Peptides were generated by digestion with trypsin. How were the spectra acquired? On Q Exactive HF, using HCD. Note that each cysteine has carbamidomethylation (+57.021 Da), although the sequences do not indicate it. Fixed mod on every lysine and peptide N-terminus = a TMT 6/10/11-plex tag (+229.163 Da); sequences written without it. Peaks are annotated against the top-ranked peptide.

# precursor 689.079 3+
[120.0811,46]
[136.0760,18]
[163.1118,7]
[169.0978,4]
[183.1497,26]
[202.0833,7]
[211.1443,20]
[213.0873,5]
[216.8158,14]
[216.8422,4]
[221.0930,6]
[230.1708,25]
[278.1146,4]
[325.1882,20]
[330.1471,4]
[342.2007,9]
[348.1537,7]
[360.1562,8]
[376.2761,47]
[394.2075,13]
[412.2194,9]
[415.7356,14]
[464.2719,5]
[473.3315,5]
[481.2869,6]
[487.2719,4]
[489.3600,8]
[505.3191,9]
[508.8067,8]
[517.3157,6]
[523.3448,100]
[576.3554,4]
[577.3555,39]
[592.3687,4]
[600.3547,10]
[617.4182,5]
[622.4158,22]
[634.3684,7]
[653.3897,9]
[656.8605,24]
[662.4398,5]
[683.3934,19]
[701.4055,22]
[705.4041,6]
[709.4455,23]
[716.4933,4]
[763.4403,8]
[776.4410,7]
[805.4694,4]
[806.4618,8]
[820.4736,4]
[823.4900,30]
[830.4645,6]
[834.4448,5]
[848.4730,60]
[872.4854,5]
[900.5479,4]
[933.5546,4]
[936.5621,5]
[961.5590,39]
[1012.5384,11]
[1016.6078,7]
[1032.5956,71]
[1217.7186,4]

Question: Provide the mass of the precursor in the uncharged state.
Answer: 2064.215 Da, which is the difference m/z − 1.00728 multiplied by 3.

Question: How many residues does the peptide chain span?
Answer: Residue count: 14.

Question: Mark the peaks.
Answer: {"y2": 523.3448, "b7": 1032.5956, "b5": 848.4730, "y1": 376.2761, "imm F": 120.0811, "b6": 961.5590, "y5": 823.4900, "int. PL-CO": 183.1497, "cleaved tag": 230.1708, "y4": 709.4455, "y3": 622.4158, "b4": 701.4055, "int. PL": 211.1443, "int. PLN": 325.1882, "p-NH3+++": 683.3934, "b3": 600.3547, "int. PLNS": 412.2194, "y5-NH3": 806.4618, "y7-NH3++": 508.8067, "int. NS": 202.0833, "y7-NH3": 1016.6078, "y7++": 517.3157, "b5-H2O": 830.4645, "b2": 487.2719, "y5-H2O": 805.4694, "int. AP": 169.0978, "a5": 820.4736}

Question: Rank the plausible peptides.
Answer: EQLTFLAPLNSVFK, near certain, 99%
Another precursor seems to contribute: YLFPFDYLAAEEK/3 at m/z 688.71, with y2 505.3191, b3 653.3897, y4 705.4041, y5 776.4410, b6 1012.5384